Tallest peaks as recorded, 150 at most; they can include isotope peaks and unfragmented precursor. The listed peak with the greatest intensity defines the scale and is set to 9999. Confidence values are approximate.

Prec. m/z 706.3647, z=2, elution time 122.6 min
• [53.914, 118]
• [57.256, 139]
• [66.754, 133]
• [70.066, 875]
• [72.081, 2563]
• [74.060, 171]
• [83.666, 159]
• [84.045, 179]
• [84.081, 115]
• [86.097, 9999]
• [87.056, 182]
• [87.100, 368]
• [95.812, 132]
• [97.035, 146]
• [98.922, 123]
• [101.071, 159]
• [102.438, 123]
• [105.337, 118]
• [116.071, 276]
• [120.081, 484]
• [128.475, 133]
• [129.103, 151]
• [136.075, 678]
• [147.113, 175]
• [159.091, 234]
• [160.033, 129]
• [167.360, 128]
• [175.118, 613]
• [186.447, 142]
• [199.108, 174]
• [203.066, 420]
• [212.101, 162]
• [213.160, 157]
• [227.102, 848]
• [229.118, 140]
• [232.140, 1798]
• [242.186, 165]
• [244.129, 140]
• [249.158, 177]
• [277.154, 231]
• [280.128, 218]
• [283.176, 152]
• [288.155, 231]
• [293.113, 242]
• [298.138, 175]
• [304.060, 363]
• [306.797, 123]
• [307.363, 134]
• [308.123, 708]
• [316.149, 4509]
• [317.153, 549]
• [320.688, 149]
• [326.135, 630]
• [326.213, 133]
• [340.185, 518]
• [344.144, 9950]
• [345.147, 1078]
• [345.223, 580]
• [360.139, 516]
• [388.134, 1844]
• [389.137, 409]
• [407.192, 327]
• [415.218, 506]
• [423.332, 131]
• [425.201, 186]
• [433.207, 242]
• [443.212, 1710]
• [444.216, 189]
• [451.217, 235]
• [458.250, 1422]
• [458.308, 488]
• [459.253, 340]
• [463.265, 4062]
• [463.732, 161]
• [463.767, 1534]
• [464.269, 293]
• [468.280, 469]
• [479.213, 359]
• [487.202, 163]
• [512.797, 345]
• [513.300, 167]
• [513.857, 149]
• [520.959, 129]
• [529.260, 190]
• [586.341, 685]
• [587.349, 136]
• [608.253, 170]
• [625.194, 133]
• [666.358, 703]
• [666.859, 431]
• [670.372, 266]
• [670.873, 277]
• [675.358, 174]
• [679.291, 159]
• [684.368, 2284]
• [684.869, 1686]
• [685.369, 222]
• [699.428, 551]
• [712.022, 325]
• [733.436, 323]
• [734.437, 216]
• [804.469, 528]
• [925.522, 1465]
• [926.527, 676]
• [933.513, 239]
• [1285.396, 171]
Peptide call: SDLYEAFQLLGR
Match probability: 0.99
PTMs: none
Formula: C64H98N16O20
Mass error: +0.4 ppm
Intensity explained: 34%
Bond coverage: 9 of 11
From protein: Heterokaryon incompatibility protein HET-C (CNAG_03638, J9VIA8)
Precursor neutral mass: 1410.715 Da
Peak assignments:
immonium L/I	86.097
b_3+	316.149
y_2+	232.140
y_8-H2O++	458.250
immonium Y	136.075
y_1+	175.118
y_3+	345.223
b_3+ iso1	317.153
y_7+	804.469
y_4+	458.308
immonium F	120.081
b_2+	203.066
immonium L/I iso1	87.100
b_4+	479.213
y_6+	733.436
y_8+	933.513
a_4+	451.217
a_3+	288.155
y_6+ iso1	734.437
immonium E-H2O	84.045
b_3-H2O+	298.138
b_5+	608.253
immonium Q	101.071
b_6+	679.291

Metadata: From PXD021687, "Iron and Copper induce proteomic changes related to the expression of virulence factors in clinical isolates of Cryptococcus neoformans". The sample derives from Cryptococcus neoformans VNI. Recorded for this sample: strain: clinical isolate 2807 (VNI); material: cytoplasmic protein extract of yeast cells; medium: minimal medium. Proteins were cut into peptides with trypsin. Acquired on Q Exactive HF.